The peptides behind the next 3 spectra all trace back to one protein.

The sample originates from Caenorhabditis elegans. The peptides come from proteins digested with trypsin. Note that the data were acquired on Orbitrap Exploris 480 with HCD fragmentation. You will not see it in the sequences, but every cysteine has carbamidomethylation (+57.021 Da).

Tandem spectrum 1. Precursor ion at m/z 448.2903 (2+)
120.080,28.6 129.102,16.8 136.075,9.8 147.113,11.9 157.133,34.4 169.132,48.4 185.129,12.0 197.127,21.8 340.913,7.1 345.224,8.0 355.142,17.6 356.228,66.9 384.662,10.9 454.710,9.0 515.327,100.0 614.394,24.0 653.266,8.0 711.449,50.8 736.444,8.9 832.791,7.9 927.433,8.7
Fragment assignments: 345.22 y3 +LGR | 515.33 y5 +GL | 614.39 y6 +V | 711.45 y7 +P | 356.23 y7++ | 185.13 b2 +AI | 157.13 a2 | 169.13 int PV-CO | 197.13 int PV
Matches:
  AIPVGLLGR: 98%

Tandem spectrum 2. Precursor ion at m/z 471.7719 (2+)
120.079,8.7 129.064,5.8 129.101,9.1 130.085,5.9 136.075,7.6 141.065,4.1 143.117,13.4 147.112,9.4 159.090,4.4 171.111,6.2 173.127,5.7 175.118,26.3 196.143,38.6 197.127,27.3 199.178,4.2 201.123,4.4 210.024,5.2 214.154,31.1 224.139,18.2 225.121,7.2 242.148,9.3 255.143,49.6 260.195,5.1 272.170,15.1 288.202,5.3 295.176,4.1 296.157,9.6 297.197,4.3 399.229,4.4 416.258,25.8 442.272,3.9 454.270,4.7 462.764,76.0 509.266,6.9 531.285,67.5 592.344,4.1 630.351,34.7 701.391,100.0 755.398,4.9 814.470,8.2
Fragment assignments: 175.12 y1 +R | 288.20 y2 +L | 416.26 y3 +Q | 531.29 y4 +D | 630.35 y5 +V | 701.39 y6 +A | 814.47 y7 +L | 242.15 b2 +QL | 399.23 y3-NH3 | 224.14 b2-H2O | 225.12 b2-NH3 | 295.18 b3-H2O | 296.16 b3-NH3 | 509.27 b5-H2O | 214.15 a2 | 462.76 prec-H2O++ | 143.12 int AV-CO | 171.11 int AV
Matches:
  QLAVDQLR: 99%

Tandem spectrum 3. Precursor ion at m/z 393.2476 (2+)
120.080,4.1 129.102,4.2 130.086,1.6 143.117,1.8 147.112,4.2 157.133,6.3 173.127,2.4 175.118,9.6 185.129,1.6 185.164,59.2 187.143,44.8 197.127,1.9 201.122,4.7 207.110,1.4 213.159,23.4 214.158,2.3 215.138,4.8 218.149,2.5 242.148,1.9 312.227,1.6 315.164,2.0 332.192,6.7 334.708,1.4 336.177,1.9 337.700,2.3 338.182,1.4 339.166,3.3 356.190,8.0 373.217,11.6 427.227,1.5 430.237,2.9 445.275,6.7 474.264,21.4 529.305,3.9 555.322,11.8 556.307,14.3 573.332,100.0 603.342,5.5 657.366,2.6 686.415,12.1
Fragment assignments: 175.12 y1 +R | 373.22 y3 +PT | 474.26 y4 +T | 573.33 y5 +V | 686.42 y6 +I | 213.16 b2 +VI | 312.23 b3 +V | 356.19 y3-NH3 | 555.32 y5-H2O | 556.31 y5-NH3 | 334.71 y6-H2O++ | 185.16 a2 | 173.13 int VT-CO | 201.12 int VT
Matches:
  VIVTPTR: 95%

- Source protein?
  ATP-dependent RNA helicase (mel-46, G5ED26).

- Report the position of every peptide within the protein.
  AIPVGLLGR (52-60), VIVTPTR (94-100), QLAVDQLR (299-306).

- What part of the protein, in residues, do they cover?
  A total of 24 of 973 residues (2%).